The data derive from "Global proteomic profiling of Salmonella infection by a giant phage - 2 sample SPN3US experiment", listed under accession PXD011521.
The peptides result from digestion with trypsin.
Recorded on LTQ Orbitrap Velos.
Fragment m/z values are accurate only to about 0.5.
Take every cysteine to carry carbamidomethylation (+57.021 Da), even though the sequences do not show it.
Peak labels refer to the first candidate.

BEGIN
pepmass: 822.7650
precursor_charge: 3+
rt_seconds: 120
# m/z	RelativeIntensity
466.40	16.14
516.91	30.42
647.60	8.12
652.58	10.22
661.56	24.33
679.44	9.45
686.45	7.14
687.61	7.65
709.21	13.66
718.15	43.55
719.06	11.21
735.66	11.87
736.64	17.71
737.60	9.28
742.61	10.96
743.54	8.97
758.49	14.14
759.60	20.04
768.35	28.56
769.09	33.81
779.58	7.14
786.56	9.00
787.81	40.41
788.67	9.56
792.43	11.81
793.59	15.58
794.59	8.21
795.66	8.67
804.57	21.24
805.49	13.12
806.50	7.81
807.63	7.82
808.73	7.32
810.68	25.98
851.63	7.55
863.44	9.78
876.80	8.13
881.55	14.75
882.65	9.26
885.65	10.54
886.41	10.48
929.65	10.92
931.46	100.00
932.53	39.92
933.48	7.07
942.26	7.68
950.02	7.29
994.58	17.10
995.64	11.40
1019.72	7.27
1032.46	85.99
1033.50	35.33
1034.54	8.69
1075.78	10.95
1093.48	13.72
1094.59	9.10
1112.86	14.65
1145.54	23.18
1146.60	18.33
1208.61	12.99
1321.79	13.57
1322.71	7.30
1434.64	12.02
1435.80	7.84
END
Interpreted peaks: 931.46: y8; 466.40: y8++; 1032.46: y9 +T; 516.91: y9++; 1145.54: y10 +I; 687.61: y12++ +DI; 793.59: y14++ +LV; 885.65: y16++ +LA; 942.26: y17++ +L; 1112.86: y20++ +PDE; 881.55: b8; 994.58: b9 +L; 1093.48: b10 +V; 1208.61: b11 +D; 1321.79: b12 +I; 661.56: b12++; 1434.64: b13 +I; 718.15: b13++; 768.35: b14++ +T; 679.44: b6-H2O; 792.43: b7-H2O; 863.44: b8-H2O; 652.58: b12-H2O++; 759.60: b14-H2O++; 882.65: b8 13C; 932.53: y8 13C; 995.64: b9 13C; 1033.50: y9 13C; 1094.59: b10 13C; 1146.60: y10 13C; 1322.71: b12 13C; 1435.80: b13 13C
Proposed peptide: ELPDELLALVDIITPNE(me)TEAEK
Conf.: very weak, 35%
Other contenders: ELPDELLALVDIITPNETE(me)AEK, very weak, 25%; ELPDELLALVDIITPNETEAE(me)K, very weak, 25%; none of these, very weak, 15%
Neutral mass: 2465.273 Da